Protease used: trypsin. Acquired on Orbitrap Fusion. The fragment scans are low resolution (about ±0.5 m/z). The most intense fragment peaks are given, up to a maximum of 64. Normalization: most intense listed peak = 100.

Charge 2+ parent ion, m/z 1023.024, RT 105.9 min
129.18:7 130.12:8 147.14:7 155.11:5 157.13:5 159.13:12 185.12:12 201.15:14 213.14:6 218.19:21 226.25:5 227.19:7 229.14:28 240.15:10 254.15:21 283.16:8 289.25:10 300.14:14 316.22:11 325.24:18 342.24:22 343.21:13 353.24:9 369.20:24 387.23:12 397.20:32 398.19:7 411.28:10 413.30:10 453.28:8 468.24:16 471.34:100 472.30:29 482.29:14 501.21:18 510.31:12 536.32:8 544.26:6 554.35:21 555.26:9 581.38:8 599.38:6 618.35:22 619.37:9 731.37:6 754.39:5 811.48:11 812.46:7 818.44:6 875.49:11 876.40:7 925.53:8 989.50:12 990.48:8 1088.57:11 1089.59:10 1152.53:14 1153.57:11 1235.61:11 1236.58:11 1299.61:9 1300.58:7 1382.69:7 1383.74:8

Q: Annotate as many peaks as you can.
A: y1 147.14 | y2 218.19 | y5 471.34 | y6 618.35 | y7 731.37 | y8 818.44 | y10 989.50 | y11 1152.53 | y12 1299.61 | b2 229.14 | b3 342.24 | b4 413.30 | b6 599.38 | y1-H2O 129.18 | y1-NH3 130.12 | y3-NH3 300.14 | y5-H2O 453.28 | b3-NH3 325.24 | b5-H2O 482.29 | b6-H2O 581.38 | a2 or y2-NH3 201.15 | y9 or b8-H2O 875.49 | y6 isotope 619.37 | y10 isotope 990.48 | y12 isotope 1300.58

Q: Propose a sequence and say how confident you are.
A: LDLASVFFYNGSIM[Oxidation]PGVAK
Probability: 99%

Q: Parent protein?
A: Dihydroxy-acid dehydratase (ilvD, I7FCR6), residues 147 to 165.

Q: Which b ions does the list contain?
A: b2, b3, b4 and b6.

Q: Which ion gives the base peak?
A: Identity of m/z 471.34: y5 - the last 5 residues (PGVAK), charge 1+.